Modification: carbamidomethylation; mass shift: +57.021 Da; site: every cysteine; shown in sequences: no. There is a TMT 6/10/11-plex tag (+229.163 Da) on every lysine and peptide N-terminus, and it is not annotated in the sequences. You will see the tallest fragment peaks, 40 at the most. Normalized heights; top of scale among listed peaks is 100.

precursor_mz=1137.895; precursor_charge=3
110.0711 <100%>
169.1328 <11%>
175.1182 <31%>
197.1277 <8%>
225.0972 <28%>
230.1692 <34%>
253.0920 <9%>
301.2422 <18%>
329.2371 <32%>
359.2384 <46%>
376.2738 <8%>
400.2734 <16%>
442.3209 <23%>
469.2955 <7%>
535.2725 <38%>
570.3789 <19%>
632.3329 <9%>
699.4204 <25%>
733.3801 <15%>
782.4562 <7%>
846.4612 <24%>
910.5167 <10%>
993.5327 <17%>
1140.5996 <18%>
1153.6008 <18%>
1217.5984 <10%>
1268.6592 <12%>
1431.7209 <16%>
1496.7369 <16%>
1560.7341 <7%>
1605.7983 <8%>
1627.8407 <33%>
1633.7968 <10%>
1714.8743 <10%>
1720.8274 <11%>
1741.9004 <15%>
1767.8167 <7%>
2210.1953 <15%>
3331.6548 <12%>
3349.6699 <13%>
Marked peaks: 175.1182 [y1 +R], 359.2384 [y3 +AL], 632.3329 [y6 +SAD], 733.3801 [y7 +T], 993.5327 [y9 +FL], 1140.5996 [y10 +F], 1268.6592 [y11 +Q], 1431.7209 [y12 +Y], 1627.8407 [y14 +PV], 1714.8743 [y15 +S], 329.2371 [b1 +V], 442.3209 [b2 +L], 570.3789 [b3 +Q], 699.4204 [b4 +E], 846.4612 [b5 +M[+15.9949]], 1217.5984 [b8 +QQD], 1560.7341 [b11 +VED], 782.4562 [b5-CH4SO], 910.5167 [b6-CH4SO], 1153.6008 [b8-CH4SO], 1496.7369 [b11-CH4SO], 1633.7968 [b12-CH4SO], 1720.8274 [b13-CH4SO], 301.2422 [a1], 169.1328 [internal-PV-CO], 197.1277 [internal-PV], 225.0972 [internal-HS], 253.0920 [internal-DH], 110.0711 [immonium H], 230.1692 [tag ion]
Candidate: VLQEM[+15.9949]QQDVEDHSPVYQFFLTSADALR
Est. probability: 99%
Mods: oxidation on M5; Formula: C148[13C]4H232N37[15N]O49S; Monoisotopic mass: 3410.6656 Da; Share of listed intensity explained: 82%; Bonds covered: 17 of 26; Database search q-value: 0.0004; Protein: Uncharacterized protein (NEMVEDRAFT_v1g221287, A7T2A4); Location: 846-872; Precursor neutral mass: 3410.663 Da

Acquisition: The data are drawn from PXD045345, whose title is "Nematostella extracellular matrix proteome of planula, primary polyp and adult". Sample from Nematostella vectensis. Recorded for this sample: material: decellularized mesoglea (extracellular matrix). Cleavage enzyme: trypsin. Spectrometer: Q Exactive.